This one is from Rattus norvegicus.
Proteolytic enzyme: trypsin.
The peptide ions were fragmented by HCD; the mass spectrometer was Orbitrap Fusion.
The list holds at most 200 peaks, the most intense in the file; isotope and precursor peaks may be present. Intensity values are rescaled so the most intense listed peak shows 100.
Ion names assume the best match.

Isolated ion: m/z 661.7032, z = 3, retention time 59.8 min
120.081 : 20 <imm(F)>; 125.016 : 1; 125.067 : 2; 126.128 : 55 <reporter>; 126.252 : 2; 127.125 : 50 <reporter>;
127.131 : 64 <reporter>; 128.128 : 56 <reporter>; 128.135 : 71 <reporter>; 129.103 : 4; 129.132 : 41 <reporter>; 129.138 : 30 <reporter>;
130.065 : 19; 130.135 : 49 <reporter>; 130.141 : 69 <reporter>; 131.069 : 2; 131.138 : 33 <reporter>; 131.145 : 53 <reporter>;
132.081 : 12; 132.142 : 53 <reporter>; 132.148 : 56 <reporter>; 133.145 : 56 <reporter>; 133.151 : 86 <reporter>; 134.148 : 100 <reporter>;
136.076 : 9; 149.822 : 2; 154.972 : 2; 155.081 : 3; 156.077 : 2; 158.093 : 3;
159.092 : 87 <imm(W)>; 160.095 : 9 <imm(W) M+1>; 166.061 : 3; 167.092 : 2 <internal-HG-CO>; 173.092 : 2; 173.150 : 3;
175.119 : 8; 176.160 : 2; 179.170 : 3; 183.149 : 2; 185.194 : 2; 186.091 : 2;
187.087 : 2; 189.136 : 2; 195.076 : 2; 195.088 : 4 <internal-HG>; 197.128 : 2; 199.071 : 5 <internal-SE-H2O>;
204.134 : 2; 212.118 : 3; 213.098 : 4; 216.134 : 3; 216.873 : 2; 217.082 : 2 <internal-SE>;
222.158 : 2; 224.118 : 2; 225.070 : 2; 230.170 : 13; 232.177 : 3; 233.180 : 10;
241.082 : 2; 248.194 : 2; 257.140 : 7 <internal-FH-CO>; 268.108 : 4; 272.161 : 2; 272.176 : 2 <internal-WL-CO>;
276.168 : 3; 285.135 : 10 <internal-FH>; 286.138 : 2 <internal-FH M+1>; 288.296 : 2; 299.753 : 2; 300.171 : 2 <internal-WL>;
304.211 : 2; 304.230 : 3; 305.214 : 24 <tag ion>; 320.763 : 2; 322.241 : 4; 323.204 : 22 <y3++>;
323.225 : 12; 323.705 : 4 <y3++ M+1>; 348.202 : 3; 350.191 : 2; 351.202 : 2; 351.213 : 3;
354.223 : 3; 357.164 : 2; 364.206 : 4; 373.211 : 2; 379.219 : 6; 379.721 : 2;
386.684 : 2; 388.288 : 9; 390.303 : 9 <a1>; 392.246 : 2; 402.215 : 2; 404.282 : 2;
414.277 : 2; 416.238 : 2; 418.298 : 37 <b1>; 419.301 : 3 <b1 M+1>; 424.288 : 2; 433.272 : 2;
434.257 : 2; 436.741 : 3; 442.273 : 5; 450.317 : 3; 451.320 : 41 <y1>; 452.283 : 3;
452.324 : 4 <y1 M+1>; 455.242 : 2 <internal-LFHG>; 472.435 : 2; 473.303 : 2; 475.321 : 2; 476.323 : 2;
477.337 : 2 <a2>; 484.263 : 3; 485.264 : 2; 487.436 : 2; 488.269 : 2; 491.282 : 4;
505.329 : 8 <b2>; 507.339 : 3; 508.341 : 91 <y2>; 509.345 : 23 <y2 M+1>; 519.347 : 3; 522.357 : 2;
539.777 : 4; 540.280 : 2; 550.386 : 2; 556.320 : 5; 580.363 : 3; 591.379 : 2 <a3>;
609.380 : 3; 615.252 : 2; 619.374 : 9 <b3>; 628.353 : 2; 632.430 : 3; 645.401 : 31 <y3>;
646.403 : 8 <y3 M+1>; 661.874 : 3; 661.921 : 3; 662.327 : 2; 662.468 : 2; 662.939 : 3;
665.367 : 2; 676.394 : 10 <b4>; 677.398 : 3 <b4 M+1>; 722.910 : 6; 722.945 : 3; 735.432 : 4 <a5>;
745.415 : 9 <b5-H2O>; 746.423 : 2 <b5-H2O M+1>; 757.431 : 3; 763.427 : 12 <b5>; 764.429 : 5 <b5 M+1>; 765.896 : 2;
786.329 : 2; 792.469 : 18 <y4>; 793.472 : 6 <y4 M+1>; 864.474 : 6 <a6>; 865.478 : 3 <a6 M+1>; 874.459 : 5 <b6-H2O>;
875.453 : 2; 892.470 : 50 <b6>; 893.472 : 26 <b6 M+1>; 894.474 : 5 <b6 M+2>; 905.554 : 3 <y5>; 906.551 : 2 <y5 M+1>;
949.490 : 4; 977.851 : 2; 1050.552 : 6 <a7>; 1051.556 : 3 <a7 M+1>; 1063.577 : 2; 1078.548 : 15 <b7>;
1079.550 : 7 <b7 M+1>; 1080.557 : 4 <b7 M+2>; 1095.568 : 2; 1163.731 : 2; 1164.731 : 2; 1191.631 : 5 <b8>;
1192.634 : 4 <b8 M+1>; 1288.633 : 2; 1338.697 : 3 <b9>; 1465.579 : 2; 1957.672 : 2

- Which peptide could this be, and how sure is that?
  (+304.21)-LSNGSEWLFHGK(+304.21)
Match confidence: confident, 99%

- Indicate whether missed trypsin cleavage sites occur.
  The peptide contains none.

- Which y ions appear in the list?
  y1, y2, y3, y4 and y5.

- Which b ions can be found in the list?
  b1, b2, b3, b4, b5, b6, b7, b8 and b9.

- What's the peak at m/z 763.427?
  The peak at m/z 763.427 is b5: the first 5 residues (LSNGS), charge 1+.